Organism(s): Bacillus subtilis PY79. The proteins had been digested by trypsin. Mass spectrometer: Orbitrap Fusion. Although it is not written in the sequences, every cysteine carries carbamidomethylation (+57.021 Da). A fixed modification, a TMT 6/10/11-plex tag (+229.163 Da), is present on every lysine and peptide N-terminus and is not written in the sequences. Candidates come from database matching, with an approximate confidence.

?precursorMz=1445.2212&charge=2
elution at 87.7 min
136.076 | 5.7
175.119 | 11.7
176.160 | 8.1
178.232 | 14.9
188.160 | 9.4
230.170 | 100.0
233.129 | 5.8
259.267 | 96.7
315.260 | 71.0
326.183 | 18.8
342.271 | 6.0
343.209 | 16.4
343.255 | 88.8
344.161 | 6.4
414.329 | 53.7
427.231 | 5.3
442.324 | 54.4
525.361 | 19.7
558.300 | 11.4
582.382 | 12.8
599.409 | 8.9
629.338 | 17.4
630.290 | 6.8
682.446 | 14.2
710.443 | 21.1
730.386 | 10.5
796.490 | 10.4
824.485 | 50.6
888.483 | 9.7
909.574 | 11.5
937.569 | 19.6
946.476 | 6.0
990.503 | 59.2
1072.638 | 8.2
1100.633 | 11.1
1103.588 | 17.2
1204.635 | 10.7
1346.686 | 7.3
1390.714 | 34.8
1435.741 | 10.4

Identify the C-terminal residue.
Arginine [R].

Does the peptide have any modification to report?
Yes (oxidation on M3).

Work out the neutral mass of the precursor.
2888.428 Da, which is the difference m/z − 1.00728 multiplied by 2.

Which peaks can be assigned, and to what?
136.08 imm. Y; 175.12 y1; 230.17 tag ion; 315.26 a1; 326.18 y3-NH3; 343.21 y3; 343.26 b1; 414.33 a2; 427.23 y4-NH3; 442.32 b2; 525.36 b3-CH4SO; 558.30 y6; 582.38 b4-CH4SO; 629.34 y7; 710.44 b5-CH4SO; 730.39 y8; 824.49 b6-CH4SO; 888.48 b6; 937.57 b7-CH4SO; 990.50 y10; 1100.63 b8-CH4SO; 1103.59 y11; 1204.64 y12; 1390.71 y13; 1435.74 b11-CH4SO

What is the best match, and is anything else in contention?
IVM[+15.9949]GQNLYGYDWTLPYTAGGTPAR [very strong, 99%]

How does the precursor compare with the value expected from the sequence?
Calculated m/z 1445.2258 implies an error of -3.2 ppm.